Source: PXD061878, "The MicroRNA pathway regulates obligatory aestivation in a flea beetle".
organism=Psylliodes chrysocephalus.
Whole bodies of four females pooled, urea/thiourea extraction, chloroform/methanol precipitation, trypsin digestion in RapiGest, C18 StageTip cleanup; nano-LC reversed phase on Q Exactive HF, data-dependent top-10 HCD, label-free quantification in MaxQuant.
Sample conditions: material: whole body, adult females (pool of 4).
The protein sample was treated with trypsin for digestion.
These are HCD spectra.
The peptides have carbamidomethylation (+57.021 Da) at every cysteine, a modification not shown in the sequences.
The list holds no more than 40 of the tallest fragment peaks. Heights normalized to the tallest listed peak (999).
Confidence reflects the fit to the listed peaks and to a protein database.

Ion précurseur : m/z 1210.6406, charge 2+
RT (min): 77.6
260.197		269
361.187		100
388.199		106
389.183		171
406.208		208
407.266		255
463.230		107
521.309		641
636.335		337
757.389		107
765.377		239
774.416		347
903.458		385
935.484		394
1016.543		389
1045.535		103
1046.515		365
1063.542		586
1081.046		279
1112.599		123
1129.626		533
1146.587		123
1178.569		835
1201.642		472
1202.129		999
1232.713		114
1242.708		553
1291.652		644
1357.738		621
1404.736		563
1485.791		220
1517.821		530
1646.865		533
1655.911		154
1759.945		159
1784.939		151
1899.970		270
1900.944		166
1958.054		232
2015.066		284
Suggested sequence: KYNGPTLELLIDQGLEDNFLK
Posterior probability: 99%
Modifications: none
Error: +1.3 ppm
Cleavages seen: 16 of 20
Residues whose order the peaks leave open: Y2-N3, P5-T6, G14-L15, L20-K21
Assigned peaks:
260.197		269 y2
361.187		100 n/a
388.199		106 b3-H2O
389.183		171 b3-NH3
406.208		208 b3
407.266		255 y3
463.230		107 b4
521.309		641 y4
636.335		337 y5
757.389		107 b7-NH3
765.377		239 y6
774.416		347 b7
903.458		385 b8
935.484		394 y8
1016.543		389 b9
1045.535		103 y9-H2O
1046.515		365 y9-NH3
1063.542		586 y9
1081.046		279 b19 2+
1112.599		123 b10-NH3
1129.626		533 b10
1146.587		123 y20 2+
1178.569		835 y10
1201.642		472 parent-H2O 2+
1202.129		999 parent-NH3 2+
1232.713		114 n/a
1242.708		553 b11
1291.652		644 y11
1357.738		621 b12
1404.736		563 y12
1485.791		220 b13
1517.821		530 y13
1646.865		533 y14
1655.911		154 b15
1759.945		159 y15
1784.939		151 b16
1899.970		270 b17
1900.944		166 n/a
1958.054		232 y17
2015.066		284 y18